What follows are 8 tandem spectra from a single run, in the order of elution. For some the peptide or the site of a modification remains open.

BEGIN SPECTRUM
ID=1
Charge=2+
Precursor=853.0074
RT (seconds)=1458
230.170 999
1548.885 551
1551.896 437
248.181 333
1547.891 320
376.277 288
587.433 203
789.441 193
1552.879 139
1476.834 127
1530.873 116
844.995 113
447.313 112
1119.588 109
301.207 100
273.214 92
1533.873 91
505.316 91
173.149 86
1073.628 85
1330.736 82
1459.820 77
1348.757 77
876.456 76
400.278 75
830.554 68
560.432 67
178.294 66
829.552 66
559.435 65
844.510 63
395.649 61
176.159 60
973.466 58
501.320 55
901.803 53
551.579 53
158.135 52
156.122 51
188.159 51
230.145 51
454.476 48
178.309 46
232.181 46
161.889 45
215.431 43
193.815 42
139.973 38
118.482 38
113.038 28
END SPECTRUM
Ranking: unassigned

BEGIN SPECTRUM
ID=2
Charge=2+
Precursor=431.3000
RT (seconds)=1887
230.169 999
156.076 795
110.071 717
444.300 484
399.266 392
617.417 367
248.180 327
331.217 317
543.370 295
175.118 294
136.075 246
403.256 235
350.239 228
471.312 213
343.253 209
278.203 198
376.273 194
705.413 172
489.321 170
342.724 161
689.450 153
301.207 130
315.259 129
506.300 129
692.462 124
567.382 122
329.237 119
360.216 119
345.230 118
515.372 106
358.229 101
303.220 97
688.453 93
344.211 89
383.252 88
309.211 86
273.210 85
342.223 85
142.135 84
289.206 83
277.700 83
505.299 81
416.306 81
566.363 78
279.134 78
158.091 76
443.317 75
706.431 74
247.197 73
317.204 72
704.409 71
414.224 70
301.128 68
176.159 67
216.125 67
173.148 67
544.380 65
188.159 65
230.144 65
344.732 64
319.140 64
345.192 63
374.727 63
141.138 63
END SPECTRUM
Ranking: none found

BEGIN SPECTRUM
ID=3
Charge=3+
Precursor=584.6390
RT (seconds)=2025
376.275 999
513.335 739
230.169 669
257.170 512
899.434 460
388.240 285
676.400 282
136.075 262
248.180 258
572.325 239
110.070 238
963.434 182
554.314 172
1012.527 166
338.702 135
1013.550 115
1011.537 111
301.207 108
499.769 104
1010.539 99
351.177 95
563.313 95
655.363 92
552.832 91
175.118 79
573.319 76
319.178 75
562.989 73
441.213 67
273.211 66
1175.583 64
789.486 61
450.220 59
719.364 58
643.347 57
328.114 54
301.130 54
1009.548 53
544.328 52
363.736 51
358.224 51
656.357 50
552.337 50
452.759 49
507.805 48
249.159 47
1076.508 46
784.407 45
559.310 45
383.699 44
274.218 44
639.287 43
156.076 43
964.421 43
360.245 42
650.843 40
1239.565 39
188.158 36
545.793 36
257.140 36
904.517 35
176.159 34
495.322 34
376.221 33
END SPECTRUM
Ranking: unassigned

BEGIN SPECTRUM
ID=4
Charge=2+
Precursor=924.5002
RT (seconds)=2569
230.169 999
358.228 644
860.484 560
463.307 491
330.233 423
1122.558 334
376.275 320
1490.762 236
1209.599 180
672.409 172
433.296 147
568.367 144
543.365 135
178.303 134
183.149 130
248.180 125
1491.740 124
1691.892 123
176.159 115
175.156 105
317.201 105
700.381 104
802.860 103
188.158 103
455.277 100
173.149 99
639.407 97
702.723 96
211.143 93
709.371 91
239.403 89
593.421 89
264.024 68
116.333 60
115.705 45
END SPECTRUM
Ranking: {"(tmt)-QPLASPSTQMDSK(tmt)": "98%"}
Assigned peaks: 230.169 is whole tag; 358.228 is b1; 463.307 is y2; 330.233 is a1; 1122.558 is y8; 376.275 is y1; 1490.762 is y12; 1209.599 is y9; 568.367 is b3; 183.149 is int PL-CO; 455.277 is b2; 639.407 is b4; 211.143 is int PL; 709.371 is y4

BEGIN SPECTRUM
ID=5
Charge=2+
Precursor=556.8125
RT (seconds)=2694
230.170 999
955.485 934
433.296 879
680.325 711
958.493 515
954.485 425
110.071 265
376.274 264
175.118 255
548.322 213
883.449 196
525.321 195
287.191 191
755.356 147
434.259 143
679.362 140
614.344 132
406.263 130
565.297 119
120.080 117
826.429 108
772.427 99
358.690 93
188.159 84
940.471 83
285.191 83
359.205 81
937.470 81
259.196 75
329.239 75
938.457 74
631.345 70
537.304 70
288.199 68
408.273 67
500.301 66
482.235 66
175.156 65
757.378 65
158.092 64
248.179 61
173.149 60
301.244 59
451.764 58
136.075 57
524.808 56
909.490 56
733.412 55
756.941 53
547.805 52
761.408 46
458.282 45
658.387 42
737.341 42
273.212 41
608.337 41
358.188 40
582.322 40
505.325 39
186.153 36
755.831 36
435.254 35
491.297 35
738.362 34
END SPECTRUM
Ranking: unassigned

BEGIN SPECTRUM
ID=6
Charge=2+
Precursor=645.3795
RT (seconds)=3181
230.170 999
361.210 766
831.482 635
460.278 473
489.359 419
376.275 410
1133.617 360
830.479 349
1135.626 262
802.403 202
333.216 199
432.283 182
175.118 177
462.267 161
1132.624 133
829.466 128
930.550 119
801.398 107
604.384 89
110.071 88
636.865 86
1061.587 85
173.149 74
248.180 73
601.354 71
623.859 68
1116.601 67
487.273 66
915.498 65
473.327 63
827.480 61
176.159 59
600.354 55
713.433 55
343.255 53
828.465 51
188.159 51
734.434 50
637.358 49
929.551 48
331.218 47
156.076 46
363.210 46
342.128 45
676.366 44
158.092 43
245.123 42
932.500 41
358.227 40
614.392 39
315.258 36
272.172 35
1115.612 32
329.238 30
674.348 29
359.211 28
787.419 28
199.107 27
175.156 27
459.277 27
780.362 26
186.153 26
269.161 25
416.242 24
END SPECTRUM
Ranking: {"(tmt)-MVPEDIK(tmt)": "65%", "another sequence or form": "35%"}
Assigned peaks: 230.170 is whole tag; 361.210 is b1; 460.278 is b2; 489.359 is y2; 376.275 is y1; 830.479 is y5; 333.216 is a1; 432.283 is a2; 801.398 is b5; 604.384 is y3; 636.865 is prec-NH3++; 929.551 is y6; 342.128 is int PED

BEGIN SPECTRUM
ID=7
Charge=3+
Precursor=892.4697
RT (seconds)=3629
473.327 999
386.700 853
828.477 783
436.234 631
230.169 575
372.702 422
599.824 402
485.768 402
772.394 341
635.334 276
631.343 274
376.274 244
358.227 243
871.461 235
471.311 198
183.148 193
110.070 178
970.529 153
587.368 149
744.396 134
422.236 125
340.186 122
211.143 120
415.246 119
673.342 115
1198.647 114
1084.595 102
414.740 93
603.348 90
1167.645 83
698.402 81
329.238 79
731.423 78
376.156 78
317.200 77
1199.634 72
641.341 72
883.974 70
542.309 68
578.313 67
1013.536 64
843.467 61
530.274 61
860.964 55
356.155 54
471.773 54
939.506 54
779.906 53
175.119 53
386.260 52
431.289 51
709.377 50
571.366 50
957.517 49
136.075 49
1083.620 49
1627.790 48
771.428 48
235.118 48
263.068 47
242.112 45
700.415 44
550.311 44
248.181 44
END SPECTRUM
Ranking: unidentified

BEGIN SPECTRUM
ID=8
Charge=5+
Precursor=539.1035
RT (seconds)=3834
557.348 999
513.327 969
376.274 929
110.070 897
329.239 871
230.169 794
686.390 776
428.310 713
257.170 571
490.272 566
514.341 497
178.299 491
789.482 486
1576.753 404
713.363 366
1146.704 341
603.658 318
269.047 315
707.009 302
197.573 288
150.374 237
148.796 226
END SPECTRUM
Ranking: {"(tmt)-VVEELEDRPELQHVYLHK(tmt)": "90%"}
Assigned peaks: 557.348 is b3; 513.327 is y2; 376.274 is y1; 110.070 is immonium H; 329.239 is b1; 230.169 is whole tag; 686.390 is b4; 428.310 is b2; 257.170 is y2++; 789.482 is y4; 713.363 is b10++

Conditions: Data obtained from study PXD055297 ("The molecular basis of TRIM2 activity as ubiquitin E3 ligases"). Species in the dataset: Homo sapiens and Mus musculus. Experimental condition: method: TMT isobaric labelling, high pH reversed-phase fractionation, nanoLC-MS/MS DDA; fraction: fraction 11. Digest: trypsin. The spectra were recorded with HCD fragmentation.